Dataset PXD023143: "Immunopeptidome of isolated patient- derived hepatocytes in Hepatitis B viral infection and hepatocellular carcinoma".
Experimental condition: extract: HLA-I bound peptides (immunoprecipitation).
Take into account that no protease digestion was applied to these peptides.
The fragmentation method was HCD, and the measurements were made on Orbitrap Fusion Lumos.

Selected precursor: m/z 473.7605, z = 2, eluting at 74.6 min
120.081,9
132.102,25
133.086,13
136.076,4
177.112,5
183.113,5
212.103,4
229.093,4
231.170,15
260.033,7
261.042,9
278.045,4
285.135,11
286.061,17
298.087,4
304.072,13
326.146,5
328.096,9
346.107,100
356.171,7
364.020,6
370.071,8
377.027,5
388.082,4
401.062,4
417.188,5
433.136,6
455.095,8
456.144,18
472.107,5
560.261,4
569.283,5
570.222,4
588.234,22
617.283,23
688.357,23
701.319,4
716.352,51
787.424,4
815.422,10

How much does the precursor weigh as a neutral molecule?
945.506 Da, calculated as (m/z − 1.00728) × 2.

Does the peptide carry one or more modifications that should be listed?
No, nothing to report.

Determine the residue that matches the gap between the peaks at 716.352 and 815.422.
With a residue mass of 99.068, valine (V) matches the gap of 99.070.

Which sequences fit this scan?
FHAGFGVVL [99%]

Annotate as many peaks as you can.
y1	132.102
y2	231.170
b2	285.135
b3	356.171
b5	560.261
b6	617.283
b7	716.352
b8	815.422
a7	688.357
a8	787.424
imm(F)	120.081

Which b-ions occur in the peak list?
b2, b3, b5, b6, b7 and b8.

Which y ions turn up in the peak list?
y1 and y2.